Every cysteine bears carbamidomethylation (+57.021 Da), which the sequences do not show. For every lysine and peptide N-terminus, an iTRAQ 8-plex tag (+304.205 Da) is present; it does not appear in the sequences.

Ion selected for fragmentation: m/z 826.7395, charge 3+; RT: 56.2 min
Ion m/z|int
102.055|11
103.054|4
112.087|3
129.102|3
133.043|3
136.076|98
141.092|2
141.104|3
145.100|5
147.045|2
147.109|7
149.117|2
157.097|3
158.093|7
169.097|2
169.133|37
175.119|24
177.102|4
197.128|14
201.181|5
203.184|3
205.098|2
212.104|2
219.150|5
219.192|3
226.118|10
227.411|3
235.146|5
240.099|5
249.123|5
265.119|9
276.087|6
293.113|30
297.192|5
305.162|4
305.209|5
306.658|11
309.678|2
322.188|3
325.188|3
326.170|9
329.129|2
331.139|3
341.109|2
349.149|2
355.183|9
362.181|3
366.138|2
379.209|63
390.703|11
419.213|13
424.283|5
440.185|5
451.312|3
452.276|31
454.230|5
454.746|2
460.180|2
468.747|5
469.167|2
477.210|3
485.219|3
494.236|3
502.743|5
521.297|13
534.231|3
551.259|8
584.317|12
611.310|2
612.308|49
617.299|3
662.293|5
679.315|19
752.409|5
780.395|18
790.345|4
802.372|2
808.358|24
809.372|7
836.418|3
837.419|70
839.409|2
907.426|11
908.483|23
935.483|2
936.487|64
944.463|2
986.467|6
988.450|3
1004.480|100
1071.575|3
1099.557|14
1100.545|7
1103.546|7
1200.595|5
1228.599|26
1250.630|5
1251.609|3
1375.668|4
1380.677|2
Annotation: 175.119: y1, 322.188: y2, 379.209: y3, 494.236: y4, 551.259: y5, 679.315: y6, 808.358: y7, 907.426: y8, 1004.480: y9, 502.743: y9 2+, 1103.546: y10, 1250.630: y11, 452.276: b1, 612.308: b2, 780.395: b4, 837.419: b5, 936.487: b6, 1099.557: b7, 1228.599: b8, 1375.668: b9, 158.093: y1-NH3, 305.162: y2-NH3, 362.181: y3-NH3, 477.210: y4-NH3, 534.231: y5-NH3, 662.293: y6-NH3, 790.345: y7-H2O, 986.467: y9-H2O, 617.299: y11-NH3 2+, 424.283: a1, 584.317: a2, 752.409: a4, 1200.595: a8, 129.102: int(GV-CO), 141.104: int(PA-CO), 157.097: int(GV), 169.097: int(PA), 169.133: int(VP-CO), 177.102: int(GF-CO), 197.128: int(VP), 205.098: int(GF), 226.118: int(PAG), 265.119: int(YE-CO), 293.113: int(YE), 325.188: int(PAGV), 326.170: int(PVE), 329.129: int(CPA), 454.230: int(PVEQ), 102.055: imm(E), 112.087: imm(R-NH3), 133.043: imm(C(cam)), 136.076: imm(Y)
Possible peptides: {"FCPAGVYEFVPVEQGDGFR": "very high, 99%"}
Mods: only the fixed ones
Molecular formula: C107[13C]7H164N27[15N]O32S
Monoisotopic mass: 2477.1992 Da
Mass error: -1.0 ppm
Intensity explained: 79%
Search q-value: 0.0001
Source protein: Electron transfer flavoprotein-ubiquinone oxidoreductase (ETFDH, A0A452FRH5)
Residues: 560-578
Species: Capra hircus
Observed mass: 2477.197 Da
Stretches of unproven order: P3-A4

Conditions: Species sampled: Capra hircus. The proteins underwent trypsin digestion. The instrument was Q Exactive HF.